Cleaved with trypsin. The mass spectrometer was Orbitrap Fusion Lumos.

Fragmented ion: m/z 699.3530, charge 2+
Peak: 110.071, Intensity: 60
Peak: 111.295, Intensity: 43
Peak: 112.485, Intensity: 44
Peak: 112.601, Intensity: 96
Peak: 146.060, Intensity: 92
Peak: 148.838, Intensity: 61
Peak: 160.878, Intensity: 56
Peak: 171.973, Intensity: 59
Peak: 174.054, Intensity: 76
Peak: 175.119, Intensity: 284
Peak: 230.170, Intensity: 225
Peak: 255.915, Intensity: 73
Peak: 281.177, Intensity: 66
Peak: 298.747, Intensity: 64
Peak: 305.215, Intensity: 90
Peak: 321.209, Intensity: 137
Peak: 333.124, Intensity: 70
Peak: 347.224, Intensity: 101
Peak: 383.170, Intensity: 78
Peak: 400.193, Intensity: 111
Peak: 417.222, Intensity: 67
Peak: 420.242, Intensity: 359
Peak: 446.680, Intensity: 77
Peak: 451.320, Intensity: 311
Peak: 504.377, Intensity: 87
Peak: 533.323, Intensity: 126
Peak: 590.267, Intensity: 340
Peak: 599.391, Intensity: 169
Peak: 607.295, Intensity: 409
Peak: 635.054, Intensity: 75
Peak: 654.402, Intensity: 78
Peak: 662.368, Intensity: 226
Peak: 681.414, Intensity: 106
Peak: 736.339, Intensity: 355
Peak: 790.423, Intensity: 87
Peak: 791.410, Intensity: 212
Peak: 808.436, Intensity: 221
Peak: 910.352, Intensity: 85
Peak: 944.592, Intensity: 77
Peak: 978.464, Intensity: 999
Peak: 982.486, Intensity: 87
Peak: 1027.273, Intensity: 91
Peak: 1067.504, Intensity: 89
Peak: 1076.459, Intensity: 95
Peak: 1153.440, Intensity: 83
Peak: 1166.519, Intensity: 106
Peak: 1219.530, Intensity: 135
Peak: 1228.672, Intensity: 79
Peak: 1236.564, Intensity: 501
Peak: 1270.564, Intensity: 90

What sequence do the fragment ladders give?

The precursor ion (m/z 699.3530, charge 2+) has a neutral mass of 1396.691 Da.

From a start of water plus a proton (19.018), the y ions read from the C-terminal end:
y1 175.119: +156.101 = R
y3 417.222: +242.103 = possibly N + Q (order not shown)
y4 607.295: +190.073 = W(+3.99)
y5 736.339: +129.044 = E
y7 978.464: +242.125 = possibly E + L/I (order not shown)
From the final y ion to the full peptide (MH+): 419.23 = D with the terminal +304.21

From a start of one proton (1.007), the b ions read from the N-terminal end:
b1 420.242: +419.235 = D with the terminal +304.21
b2 533.323: +113.081 = L/I
b3 662.368: +129.045 = E
b4 791.410: +129.042 = E

That gives (tmtpro)-DLEEW(kyn)[gap 242.103]R; these steps do not settle the rest. Mass does not tell L from I, so L stands for either.

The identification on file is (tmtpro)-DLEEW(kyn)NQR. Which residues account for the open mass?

242.103 = NQ (calculated 242.102)
Whole peptide: calculated 1396.691 Da, measured 1396.691.

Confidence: good, 90%
Peak identities:
175.12: y1
305.22: whole tag
400.19: y3-NH3
417.22: y3
420.24: b1
533.32: b2
590.27: y4-NH3
607.30: y4
662.37: b3
736.34: y5
791.41: b4
978.46: y7